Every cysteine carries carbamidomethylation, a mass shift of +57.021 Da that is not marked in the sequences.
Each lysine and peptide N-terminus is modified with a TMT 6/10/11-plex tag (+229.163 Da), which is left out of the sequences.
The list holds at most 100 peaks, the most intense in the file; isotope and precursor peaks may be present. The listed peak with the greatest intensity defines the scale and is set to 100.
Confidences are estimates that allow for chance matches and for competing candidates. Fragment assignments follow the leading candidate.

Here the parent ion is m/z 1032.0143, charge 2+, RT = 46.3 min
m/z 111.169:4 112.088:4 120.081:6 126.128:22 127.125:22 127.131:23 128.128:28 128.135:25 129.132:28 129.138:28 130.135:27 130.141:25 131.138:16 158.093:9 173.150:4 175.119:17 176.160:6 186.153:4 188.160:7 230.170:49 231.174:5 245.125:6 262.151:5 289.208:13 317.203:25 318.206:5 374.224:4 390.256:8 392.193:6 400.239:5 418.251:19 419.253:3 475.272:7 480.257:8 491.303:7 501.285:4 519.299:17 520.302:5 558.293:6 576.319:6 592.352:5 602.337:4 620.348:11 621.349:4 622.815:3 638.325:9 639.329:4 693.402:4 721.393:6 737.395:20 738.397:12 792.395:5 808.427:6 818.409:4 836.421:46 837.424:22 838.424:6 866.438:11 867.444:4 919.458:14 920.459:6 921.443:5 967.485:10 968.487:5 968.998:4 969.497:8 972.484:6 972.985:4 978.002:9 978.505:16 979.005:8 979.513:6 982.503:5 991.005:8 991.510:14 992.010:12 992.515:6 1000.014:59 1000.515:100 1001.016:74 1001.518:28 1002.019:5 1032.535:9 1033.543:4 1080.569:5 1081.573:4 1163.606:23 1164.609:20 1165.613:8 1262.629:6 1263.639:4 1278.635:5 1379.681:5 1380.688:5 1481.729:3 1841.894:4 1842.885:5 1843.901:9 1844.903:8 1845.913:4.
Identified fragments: 175.119 (y1), 262.151 (y2), 480.257 (y4), 638.325 (y6), 737.395 (y7), 866.438 (y8), 967.485 (y9), 1080.569 (y10), 317.203 (b1), 418.251 (b2), 519.299 (b3), 620.348 (b4), 721.393 (b5), 836.421 (b6), 158.093 (y1-NH3), 245.125 (y2-NH3), 392.193 (y3-NH3), 1163.606 (y11-CH4SO), 1278.635 (y12-CH4SO), 1379.681 (y13-CH4SO), 400.239 (b2-H2O), 501.285 (b3-H2O), 602.337 (b4-H2O), 818.409 (b6-H2O), 919.458 (b7-CH4SO), 1262.629 (b10-CH4SO), 289.208 (a1), 390.256 (a2), 491.303 (a3), 592.352 (a4), 693.402 (a5), 808.427 (a6), 1000.014 (precursor-CH4SO 2+), 112.088 (R-NH3 immonium), 120.081 (F immonium), 230.170 (whole tag), 126.128 (reporter ion), 127.125 (reporter ion), 127.131 (reporter ion), 128.128 (reporter ion), 128.135 (reporter ion), 129.132 (reporter ion), 129.138 (reporter ion), 130.135 (reporter ion), 130.141 (reporter ion), 131.138 (reporter ion), 231.174 (whole tag isotope), 318.206 (b1 isotope), 419.253 (b2 isotope), 520.302 (b3 isotope), 621.349 (b4 isotope), 639.329 (y6 isotope), 738.397 (y7 isotope), 837.424 (b6 isotope), 838.424 (b6 2nd isotope), 867.444 (y8 isotope), 920.459 (b7-CH4SO isotope), 968.487 (y9 isotope), 1000.515 (precursor-CH4SO 2+ isotope), 1001.016 (precursor-CH4SO 2+ 2nd isotope), 1001.518 (precursor-CH4SO 2+ 3rd isotope), 1081.573 (y10 isotope), 1164.609 (y11-CH4SO isotope), 1165.613 (y11-CH4SO 2nd isotope), 1263.639 (b10-CH4SO isotope), 1380.688 (y13-CH4SO isotope)
Matches: {"STTTTDM(ox)ITEVGTAFSR": "99%"}
Molecular formula: C83[13C]4H144N21[15N]O33S
Error: +2.4 ppm
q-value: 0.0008
Protein match: ATP-dependent (S)-NAD(P)H-hydrate dehydratase (Naxd, Q9CZ42)
Position in protein: 323-339
Taxon: Mus musculus
Observed mass: 2062.014 Da

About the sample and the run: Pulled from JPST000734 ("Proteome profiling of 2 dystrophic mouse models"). Organism of origin: Mus musculus. Experimental condition: strain: C57BL/6 background; material: tibialis anterior muscle; health: mixed: healthy and Duchenne muscular dystrophy models; time: 16 weeks of age; multiplexed genotypes: wild type, mdx, mdx52 (3 mice each); fraction: IEF fraction 36. The peptides come from proteins digested with trypsin. Instrument = Q Exactive; fragmentation = HCD.